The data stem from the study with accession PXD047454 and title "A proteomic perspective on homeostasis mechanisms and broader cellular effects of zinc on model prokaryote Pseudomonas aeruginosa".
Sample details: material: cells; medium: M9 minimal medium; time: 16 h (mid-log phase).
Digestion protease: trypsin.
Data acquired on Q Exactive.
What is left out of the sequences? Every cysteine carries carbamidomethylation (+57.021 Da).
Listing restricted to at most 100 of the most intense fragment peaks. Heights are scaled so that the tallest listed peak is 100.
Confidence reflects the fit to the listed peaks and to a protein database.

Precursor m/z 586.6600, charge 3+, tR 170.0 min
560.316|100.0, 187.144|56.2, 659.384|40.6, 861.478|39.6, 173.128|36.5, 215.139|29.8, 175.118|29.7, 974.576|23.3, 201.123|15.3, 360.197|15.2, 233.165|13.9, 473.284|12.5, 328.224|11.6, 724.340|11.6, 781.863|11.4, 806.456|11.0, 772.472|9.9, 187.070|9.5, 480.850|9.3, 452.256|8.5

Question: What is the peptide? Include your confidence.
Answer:
* TILLTEEGELVSLANR (confidence 99%)

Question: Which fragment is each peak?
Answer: 173.13 [int SL-CO]; 175.12 [y_1]; 187.07 [int EG]; 187.14 [a_2]; 201.12 [int SL]; 215.14 [b_2]; 328.22 [b_3]; 360.20 [y_3]; 473.28 [y_4]; 560.32 [y_5]; 659.38 [y_6]; 772.47 [y_7]

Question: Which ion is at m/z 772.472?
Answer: Ion: y_7. m/z: 772.472. Corresponds to the last 7 residues (LVSLANR), charge 1+.

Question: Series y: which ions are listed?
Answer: y1, y3, y4, y5, y6 and y7.

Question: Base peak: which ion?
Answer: m/z: 560.316 | Ion: y_5 | Description: the last 5 residues (SLANR), charge 1+

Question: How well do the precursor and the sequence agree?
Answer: Computed m/z 586.6596, giving +0.6 ppm error.